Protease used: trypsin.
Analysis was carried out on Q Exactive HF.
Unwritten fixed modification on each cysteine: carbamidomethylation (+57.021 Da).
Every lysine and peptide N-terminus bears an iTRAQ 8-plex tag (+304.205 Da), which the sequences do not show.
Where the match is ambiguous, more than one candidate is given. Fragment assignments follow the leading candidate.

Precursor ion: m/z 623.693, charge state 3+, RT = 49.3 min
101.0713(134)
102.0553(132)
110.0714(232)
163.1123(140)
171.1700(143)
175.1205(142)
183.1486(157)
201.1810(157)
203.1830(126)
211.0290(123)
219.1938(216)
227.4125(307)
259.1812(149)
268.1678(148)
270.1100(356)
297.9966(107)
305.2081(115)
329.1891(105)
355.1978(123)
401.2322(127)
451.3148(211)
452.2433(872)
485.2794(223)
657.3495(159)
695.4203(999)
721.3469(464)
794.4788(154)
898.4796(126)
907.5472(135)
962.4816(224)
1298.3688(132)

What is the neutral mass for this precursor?
1868.057 Da, i.e. (m/z − 1.00728) × 3.

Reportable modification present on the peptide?
Yes, the following: oxidation on M1.

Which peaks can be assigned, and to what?
m/z 175.1205: y1 +R
m/z 329.1891: y3 +GP
m/z 485.2794: y5 +GV
m/z 695.4203: y7 +PI
m/z 794.4788: y8 +V
m/z 907.5472: y9 +L
m/z 452.2433: b1 +M(ox)
m/z 721.3469: b4 +PGD
m/z 962.4816: b6 +IQ
m/z 657.3495: b4-CH4SO
m/z 898.4796: b6-CH4SO
m/z 101.0713: immonium Q
m/z 305.2081: whole tag

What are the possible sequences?
M(ox)PGDIQLVPIGVGPR (near certain)